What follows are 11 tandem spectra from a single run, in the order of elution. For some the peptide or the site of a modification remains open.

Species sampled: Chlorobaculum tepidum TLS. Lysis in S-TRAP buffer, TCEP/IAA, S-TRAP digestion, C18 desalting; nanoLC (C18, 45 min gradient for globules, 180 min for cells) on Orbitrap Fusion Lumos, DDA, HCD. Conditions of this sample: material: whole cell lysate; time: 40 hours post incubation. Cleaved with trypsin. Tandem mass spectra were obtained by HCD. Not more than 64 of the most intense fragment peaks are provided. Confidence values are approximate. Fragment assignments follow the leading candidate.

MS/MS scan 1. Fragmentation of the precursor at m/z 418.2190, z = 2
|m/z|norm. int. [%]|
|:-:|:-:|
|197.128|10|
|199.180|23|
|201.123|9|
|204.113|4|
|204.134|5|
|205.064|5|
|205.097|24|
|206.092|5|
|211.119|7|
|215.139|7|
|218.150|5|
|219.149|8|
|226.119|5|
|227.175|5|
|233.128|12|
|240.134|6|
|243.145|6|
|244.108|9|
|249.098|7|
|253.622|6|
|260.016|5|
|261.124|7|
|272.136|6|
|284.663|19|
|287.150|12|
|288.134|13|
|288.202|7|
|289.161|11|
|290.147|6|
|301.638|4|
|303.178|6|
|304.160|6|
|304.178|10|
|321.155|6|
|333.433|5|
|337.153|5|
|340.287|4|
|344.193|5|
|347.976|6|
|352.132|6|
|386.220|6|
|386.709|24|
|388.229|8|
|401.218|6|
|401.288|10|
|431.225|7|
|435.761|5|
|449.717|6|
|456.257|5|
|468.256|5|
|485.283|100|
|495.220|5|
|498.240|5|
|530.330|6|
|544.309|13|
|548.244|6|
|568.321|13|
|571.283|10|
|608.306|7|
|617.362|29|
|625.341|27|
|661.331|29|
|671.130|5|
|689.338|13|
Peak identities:
  661.331 b6
  617.362 y5
  401.288 y3
  288.202 y2
  386.220 p-CH4SO(2+)
  548.244 b5
  530.330 y4
Best match: AM[Oxidation]SELLR
Confidence in the match: fairly confident
Share of listed intensity explained: 14% | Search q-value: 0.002 | Protein match: Nucleoside triphosphate pyrophosphohydrolase (mazG, Q8KAR9) | Position in protein: 155-161 | Measured neutral mass: 834.423 Da
Probable second peptide in the scan: FGM[Oxidation]PVNR [z=2] - b2 205.097, y2 289.161, b3 352.132, y3 388.229, y4 485.283, y6 689.338

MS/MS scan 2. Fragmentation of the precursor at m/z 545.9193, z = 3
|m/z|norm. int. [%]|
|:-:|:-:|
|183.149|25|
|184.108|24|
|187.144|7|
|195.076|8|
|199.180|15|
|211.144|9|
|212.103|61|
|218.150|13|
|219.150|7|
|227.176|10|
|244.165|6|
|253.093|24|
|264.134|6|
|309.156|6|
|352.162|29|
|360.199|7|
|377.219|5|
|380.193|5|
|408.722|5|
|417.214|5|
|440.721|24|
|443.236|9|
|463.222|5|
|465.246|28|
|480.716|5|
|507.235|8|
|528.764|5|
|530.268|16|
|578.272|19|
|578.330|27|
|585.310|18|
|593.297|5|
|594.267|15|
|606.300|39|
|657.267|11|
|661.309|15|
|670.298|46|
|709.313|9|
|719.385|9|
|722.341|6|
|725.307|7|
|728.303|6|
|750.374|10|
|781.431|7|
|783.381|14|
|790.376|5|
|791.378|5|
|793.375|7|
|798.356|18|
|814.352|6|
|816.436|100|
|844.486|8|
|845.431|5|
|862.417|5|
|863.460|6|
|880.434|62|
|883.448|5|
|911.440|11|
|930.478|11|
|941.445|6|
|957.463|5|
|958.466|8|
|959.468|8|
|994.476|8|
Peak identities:
  578.272 y5
  798.356 b9
  661.309 y6-CH4SO
  911.440 b10
  994.476 b11-CH4SO
  725.307 y6
  883.448 a10
Best match: GMSHITGGGLM[Oxidation]GNTMR
Confidence in the match: tentative
Other candidates: GMSHITGGGLMGNTM[Oxidation]R [doubtful]
Measured neutral mass: 1634.736 Da
Probable second peptide in the scan: DHVIIPPANNVEDAK [z=3] - y2 218.150, b2 253.093, b3 352.162, b4 465.246, b5 578.330, y9 957.463

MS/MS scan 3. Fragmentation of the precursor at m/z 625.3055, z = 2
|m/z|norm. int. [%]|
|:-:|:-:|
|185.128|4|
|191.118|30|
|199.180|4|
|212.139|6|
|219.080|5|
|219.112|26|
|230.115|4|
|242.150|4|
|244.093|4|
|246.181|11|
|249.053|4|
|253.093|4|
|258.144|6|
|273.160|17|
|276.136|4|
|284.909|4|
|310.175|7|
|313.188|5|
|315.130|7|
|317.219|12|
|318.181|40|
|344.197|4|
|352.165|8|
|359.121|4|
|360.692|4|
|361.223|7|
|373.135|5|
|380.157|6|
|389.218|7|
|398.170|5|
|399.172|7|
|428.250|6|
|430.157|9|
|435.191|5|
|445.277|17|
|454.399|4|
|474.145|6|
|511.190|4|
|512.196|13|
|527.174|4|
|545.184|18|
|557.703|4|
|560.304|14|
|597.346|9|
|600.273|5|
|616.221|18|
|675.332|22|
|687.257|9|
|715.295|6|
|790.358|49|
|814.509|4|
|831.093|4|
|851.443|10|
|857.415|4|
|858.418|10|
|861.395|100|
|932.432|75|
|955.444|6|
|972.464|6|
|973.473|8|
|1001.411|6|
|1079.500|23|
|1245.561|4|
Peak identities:
  861.395 y8
  932.432 y9
  790.358 y7
  318.181 b3
  191.118 internal-FA-CO
  219.112 internal-FA
  1079.500 y10
  675.332 y6
  445.277 y4
  560.304 y5
  317.219 y3
  246.181 y2
  430.157 internal-DDQA
  315.130 internal-DQA
  389.218 b4
  361.223 a4
  428.250 y4-NH3
  474.145 internal-DDDQ
  373.135 internal-AADD
  359.121 internal-DDQ
  244.093 internal-DQ
Best match: GLFAADDDQAVK
Confidence in the match: confident
Share of listed intensity explained: 63% | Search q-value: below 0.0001 | Protein match: Phosphatidate cytidylyltransferase (CT1990, Q8KB08) | Position in protein: 92-103 | Measured neutral mass: 1248.596 Da

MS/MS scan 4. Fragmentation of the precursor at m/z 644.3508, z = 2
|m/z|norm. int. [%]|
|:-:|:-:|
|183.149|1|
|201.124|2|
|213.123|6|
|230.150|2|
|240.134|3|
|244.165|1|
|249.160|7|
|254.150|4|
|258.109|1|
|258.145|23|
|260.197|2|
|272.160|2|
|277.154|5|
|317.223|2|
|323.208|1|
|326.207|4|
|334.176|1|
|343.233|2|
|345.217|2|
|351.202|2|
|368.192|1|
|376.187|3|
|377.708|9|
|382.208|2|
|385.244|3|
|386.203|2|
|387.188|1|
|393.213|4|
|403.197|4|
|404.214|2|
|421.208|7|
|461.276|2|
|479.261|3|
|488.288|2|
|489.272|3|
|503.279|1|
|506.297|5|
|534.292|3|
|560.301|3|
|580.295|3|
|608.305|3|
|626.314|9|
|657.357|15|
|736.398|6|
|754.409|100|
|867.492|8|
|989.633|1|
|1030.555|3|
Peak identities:
  754.409 y7
  258.145 b3
  657.357 y6
  377.708 y7(2+)
  867.492 y8
  421.208 b4
  249.160 internal-IY-CO
  736.398 y7-H2O
  277.154 internal-IY
  506.297 a5
  393.213 a4
  254.150 internal-PGV
  403.197 b4-H2O
  1030.555 y9
  479.261 internal-PPGVQ
  560.301 y5
  608.305 internal-PPGVQE
  534.292 b5
  240.134 b3-H2O
  230.150 a3
  386.203 y3-H2O
  351.202 internal-PPGV
  382.208 internal-PGVQ
  404.214 y3
  387.188 y3-NH3
  503.279 y4
  258.109 internal-QE
  334.176 internal-GIY
Best match: SGIYLPPGVQEK
Confidence in the match: confident
Share of listed intensity explained: 81% | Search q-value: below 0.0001 | Protein match: Chaperonin, 10 kDa (groES-2, Q8KEW3) | Position in protein: 33-44 | Measured neutral mass: 1286.687 Da

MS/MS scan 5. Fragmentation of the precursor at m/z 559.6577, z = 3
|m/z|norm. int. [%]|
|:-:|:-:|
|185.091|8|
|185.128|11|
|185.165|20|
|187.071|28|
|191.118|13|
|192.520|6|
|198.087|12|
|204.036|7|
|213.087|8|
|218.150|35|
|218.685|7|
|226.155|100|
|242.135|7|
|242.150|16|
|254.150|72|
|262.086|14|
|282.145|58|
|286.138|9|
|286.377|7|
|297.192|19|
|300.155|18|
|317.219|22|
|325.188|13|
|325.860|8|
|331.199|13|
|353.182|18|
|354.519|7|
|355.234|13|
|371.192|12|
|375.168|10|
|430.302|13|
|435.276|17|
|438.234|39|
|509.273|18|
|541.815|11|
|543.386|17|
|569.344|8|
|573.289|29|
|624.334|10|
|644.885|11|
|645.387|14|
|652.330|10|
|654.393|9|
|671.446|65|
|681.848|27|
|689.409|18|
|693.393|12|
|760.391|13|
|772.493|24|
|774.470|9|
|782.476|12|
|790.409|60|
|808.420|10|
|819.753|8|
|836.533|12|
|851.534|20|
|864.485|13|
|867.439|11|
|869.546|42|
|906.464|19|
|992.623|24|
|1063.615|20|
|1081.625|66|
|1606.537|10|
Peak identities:
  226.155 internal-PK
  1081.625 y11
  671.446 y7
  790.409 b8-H2O
  282.145 b3-H2O
  869.546 y9
  438.234 internal-PKPD
  218.150 y2
  187.071 b2
  772.493 y8
  317.219 y3
  1063.615 y11-H2O
  851.534 y9-H2O
  297.192 internal-APK
  300.155 b3
  689.409 y14(2+)
  353.182 b4-H2O
  435.276 y9(2+)
  543.386 y5
  242.150 internal-GIA
  645.387 y13-H2O(2+) M+1
  430.302 y4
  355.234 internal-GALL
  371.192 b4
  693.393 b7
  644.885 y13-H2O(2+)
  185.128 internal-IA
  624.334 b13(2+)
  808.420 b8
  213.087 internal-PD
  185.091 internal-PD-CO
Best match: EGIAPKPDPTGALLVAK
Confidence in the match: confident
Share of listed intensity explained: 64% | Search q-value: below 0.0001 | Protein match: phosphoglycolate phosphatase (gph, Q8KE05) | Position in protein: 146-162 | Measured neutral mass: 1675.951 Da

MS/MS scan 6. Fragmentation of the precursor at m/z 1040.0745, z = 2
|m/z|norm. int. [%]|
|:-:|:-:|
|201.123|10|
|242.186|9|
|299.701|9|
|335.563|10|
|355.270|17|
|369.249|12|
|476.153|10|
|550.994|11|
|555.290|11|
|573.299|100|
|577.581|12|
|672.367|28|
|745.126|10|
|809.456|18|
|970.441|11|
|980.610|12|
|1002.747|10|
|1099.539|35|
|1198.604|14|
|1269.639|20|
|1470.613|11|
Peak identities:
  573.299 y6
  1099.539 y12
  672.367 y7
  1269.639 y14
  355.270 b3
  1198.604 y13
  980.610 b9
  555.290 y6-H2O
  242.186 b2
Best match: IKIVNELAVGPASDVPNGTGK
Confidence in the match: fairly confident
Share of listed intensity explained: 65% | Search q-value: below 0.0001 | Protein match: Cytochrome b6-f complex iron-sulfur subunit (petC, Q9F722) | Position in protein: 79-99 | Measured neutral mass: 2078.134 Da

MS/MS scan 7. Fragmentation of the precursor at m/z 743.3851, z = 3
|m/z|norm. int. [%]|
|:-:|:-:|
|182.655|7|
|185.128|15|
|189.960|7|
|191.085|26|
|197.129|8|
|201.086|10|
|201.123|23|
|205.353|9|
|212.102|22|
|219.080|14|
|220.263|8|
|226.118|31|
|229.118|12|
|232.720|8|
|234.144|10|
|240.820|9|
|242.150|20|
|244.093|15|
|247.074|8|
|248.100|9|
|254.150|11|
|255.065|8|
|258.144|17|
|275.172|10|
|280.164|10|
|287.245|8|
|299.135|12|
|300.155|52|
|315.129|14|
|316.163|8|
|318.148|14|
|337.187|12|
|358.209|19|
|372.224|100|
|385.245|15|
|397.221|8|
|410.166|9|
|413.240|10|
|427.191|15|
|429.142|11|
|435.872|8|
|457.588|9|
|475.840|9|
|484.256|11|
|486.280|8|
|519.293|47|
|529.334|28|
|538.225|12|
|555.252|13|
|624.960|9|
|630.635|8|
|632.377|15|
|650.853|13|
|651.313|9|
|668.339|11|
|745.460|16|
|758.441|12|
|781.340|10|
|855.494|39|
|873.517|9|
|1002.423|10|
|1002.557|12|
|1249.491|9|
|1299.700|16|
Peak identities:
  372.224 y3
  300.155 b3
  519.293 y4
  258.144 y2-NH3
  1299.700 y11
  745.460 y6
  427.191 internal-PNSQ
  385.245 a4
  632.377 y5
  185.128 b2
  315.129 internal-NEA
  555.252 internal-PNSQQ
  299.135 internal-PNS
  668.339 internal-PNSQQL
  413.240 b4
  275.172 y2
  873.517 y7
Best match: AIDIMNEAAPNSQQLLFPQK
Confidence in the match: confident
Share of listed intensity explained: 40% | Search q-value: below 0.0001 | Protein match: DNA mismatch repair protein MutL (mutL, Q8KAX3) | Position in protein: 473-492 | Measured neutral mass: 2227.133 Da

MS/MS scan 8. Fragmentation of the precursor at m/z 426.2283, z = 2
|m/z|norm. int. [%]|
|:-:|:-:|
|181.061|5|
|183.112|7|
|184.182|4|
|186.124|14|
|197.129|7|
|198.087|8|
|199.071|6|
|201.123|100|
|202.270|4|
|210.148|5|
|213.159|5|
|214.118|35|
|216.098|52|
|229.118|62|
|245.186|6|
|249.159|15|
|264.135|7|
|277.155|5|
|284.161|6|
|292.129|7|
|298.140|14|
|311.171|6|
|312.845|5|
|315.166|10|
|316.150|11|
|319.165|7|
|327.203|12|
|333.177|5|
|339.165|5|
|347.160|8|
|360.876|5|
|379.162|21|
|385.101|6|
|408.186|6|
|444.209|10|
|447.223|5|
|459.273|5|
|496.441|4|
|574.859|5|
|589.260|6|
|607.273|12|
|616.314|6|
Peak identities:
  201.123 a2
  229.118 b2
  216.098 internal-SQ
  379.162 internal-SQY
  249.159 internal-YI-CO
  298.140 b3-H2O
  607.273 b5
  316.150 b3
  444.209 b4
  198.087 internal-SQ-H2O
  264.135 internal-QY-CO
  292.129 internal-QY
  245.186 y2
  589.260 b5-H2O
  277.155 internal-YI
Best match: DLSQYIL
Confidence in the match: fairly confident
Share of listed intensity explained: 63% | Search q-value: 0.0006 | Protein match: ATP-dependent protease ATPase subunit HslU (hslU, Q8KD63) | Position in protein: 485-491 | Measured neutral mass: 850.442 Da

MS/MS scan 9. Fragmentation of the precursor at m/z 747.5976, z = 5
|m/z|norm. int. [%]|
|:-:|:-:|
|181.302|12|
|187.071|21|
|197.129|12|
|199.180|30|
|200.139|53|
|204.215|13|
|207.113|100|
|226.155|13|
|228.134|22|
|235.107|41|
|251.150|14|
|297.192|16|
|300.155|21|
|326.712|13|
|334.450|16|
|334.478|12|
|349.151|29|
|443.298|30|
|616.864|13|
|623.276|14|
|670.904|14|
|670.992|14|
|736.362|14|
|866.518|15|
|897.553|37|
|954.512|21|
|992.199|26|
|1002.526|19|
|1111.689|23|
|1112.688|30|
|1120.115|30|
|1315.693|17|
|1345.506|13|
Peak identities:
  207.113 a2
  235.107 b2
  897.553 y8
  1112.688 y10 M+1
  443.298 y4
  349.151 b3
  1111.689 y10
  300.155 internal-IGE
  297.192 internal-PAK
Best match: SFNIGEIIDQEHIGATYDNGVLHVTLPKTQPAKK
Confidence in the match: tentative
Measured neutral mass: 3732.952 Da

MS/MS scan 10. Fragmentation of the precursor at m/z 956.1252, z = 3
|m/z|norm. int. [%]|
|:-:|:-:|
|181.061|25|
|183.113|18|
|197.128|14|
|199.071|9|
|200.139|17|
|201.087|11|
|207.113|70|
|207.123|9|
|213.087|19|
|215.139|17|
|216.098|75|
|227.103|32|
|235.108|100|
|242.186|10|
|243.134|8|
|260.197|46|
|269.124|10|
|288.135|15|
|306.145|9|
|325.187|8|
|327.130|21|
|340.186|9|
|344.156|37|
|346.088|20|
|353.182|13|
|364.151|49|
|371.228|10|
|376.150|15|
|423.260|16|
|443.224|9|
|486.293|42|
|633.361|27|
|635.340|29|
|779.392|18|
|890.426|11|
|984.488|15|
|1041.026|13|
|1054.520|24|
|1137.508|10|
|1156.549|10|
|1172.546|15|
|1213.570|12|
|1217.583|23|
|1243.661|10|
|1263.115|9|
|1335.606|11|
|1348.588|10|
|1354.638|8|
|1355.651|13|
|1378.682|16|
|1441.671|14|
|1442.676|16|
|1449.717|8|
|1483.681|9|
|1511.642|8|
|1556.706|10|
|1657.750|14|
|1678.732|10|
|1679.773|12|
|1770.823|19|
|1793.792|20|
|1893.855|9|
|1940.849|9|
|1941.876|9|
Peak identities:
  235.108 b2
  216.098 internal-GAS
  207.113 a2
  364.151 b3
  260.197 y2
  635.340 y5
  1054.520 y9
  1217.583 y10
  1770.823 y15
  213.087 internal-PD
  779.392 y7
  215.139 internal-LT
  1442.676 y12 M+1
  423.260 y3
  376.150 internal-PDY
  288.135 internal-SAF-H2O
  1441.671 y12
  197.128 internal-LT-H2O
  1657.750 y14
  890.426 y8-NH3
  201.087 internal-AE
  1556.706 y13
  242.186 y2-H2O
  306.145 internal-SAF
  243.134 internal-EL
  1354.638 y11
Best match: YAELGASAFSVLTDSHYFQGSPDYLK
Confidence in the match: confident
Share of listed intensity explained: 54% | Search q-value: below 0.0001 | Protein match: Indole-3-glycerol phosphate synthase (trpC, Q8KBW1) | Position in protein: 80-105 | Measured neutral mass: 2865.354 Da

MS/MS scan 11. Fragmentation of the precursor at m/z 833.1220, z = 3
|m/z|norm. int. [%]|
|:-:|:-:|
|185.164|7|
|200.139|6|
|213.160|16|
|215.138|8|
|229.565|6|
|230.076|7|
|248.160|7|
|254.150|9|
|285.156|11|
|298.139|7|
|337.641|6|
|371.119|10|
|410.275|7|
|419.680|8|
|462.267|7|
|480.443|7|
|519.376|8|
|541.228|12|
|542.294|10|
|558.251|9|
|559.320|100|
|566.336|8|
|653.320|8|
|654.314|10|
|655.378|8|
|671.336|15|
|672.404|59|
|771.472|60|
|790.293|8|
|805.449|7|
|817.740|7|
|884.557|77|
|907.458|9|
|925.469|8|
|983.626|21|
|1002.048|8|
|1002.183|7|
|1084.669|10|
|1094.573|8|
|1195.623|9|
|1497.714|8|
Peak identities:
  559.320 y5
  884.557 y8
  771.472 y7
  672.404 y6
  983.626 y9
  213.160 internal-VL
  671.336 b6
  541.228 b5-NH3
  654.314 b6-NH3
  542.294 y5-NH3
  1084.669 y10
  558.251 b5
  653.320 b6-H2O
  925.469 b9-NH3
  1497.714 b15-NH3
  655.378 y6-NH3
  215.138 b2
  462.267 y4
  185.164 internal-VL-CO
  230.076 internal-ND
Best match: LTNDNILGTIAGDDTVLVIPSTVR
Confidence in the match: fairly confident
Share of listed intensity explained: 74% | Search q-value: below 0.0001 | Protein match: Arginine repressor (argR, Q8KDE1) | Position in protein: 110-133 | Measured neutral mass: 2496.344 Da